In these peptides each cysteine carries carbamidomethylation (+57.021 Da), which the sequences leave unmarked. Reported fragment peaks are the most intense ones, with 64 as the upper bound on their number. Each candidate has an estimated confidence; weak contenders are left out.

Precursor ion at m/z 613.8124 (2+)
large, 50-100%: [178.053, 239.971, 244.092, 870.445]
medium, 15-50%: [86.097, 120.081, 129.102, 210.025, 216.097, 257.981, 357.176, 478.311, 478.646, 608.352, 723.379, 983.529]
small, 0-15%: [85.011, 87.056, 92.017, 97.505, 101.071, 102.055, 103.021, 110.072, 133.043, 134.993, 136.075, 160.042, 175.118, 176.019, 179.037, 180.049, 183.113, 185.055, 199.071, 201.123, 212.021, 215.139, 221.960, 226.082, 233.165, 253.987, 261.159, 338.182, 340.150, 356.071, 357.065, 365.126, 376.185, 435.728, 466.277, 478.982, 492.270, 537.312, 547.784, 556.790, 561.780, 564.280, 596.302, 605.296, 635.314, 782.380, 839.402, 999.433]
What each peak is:
ion	m/z
y1 +R	175.118
y2 +Y	338.182
y3 +K	466.277
y4 +A	537.312
y5 +A	608.352
y6 +D	723.379
y7 +F	870.445
y7^2	435.728
y8 +L	983.529
y8^2	492.270
y9^2 +E	556.790
b2 +NE	244.092
b3 +L	357.176
y9-H2O^2	547.784
b2-H2O	226.082
b3-NH3	340.150
a1	87.056
a2	216.097
prec-NH3^2	605.296
internal LF-CO	233.165
internal LF	261.159
internal LFD	376.185
imm L/I	86.097
imm E	102.055
imm F	120.081
imm Y	136.075
Leading candidate: NELFDAAKYR (very high, 99%)
Modified residues: none | Formula: C55H83N15O17 | Calculated mass: 1225.6091 Da | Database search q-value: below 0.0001 | Measured neutral mass: 1225.610 Da | Order not fixed by the main ion series: none

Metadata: The study's record names Homo sapiens and Mus musculus. Protease for the digest: trypsin. Instrument used: Q Exactive.